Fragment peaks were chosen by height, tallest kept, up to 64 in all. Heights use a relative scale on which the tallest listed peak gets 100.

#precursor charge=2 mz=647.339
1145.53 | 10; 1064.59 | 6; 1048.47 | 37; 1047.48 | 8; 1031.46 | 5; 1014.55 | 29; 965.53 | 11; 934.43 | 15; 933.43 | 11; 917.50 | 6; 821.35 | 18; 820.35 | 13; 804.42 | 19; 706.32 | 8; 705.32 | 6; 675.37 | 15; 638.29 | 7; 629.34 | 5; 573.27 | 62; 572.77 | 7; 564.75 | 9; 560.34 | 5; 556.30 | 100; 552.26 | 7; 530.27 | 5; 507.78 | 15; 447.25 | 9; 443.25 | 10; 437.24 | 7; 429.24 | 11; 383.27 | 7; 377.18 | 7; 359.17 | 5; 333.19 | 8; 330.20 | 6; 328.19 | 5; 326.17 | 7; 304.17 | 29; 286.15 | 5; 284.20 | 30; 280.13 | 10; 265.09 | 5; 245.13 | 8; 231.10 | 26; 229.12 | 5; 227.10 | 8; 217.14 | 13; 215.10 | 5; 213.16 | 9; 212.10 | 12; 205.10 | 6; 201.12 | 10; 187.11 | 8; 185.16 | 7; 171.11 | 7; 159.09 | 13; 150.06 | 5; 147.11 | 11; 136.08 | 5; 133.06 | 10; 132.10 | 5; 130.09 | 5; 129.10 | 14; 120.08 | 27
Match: [Gln->pyro-Glu]-QAPPLEDISGGVK
Confidence: 99%
Mods: cyclisation to pyroglutamate on the N-terminus | Elemental formula: C57H92N14O20 | Theoretical neutral mass: 1292.6612 Da | Intensity explained: 33% | Bonds covered: 8 of 12 | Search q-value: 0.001 | From protein: Cobyrinate a,c-diamide synthase (cbiA, A0A1M6DAQ9) | Location: 232-244 | Precursor neutral mass: 1292.663 Da | Residues whose order the peaks leave open: Q1-A2, S9-V12
Fragment assignments: y1 147.11, y5 447.25, y6 560.34, y7 675.37, y8 804.42, y9 917.50, y10 1014.55, y10++ 507.78, y11++ 556.30, b3 280.13, b4 377.18, y1-H2O 129.10, y1-NH3 130.09, b4-H2O 359.17, b11-NH3 1031.46, int PPLE 437.24, int PPLED 552.26

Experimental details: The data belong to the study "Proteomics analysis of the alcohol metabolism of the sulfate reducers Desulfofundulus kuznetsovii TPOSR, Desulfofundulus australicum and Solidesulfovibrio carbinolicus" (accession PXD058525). Sample details: organism: Desulfofundulus kuznetsovii; strain: TPOSR; material: cells; genotype: wild type; treatment: electron donor: butanol; dose: 5 mM; medium: sulfate basal medium with cobalt and vitamin B12; time: mid-exponential phase; setting: 55 °C. The protease used was trypsin. Acquisition details: instrument Orbitrap Exploris 480, fragmentation HCD.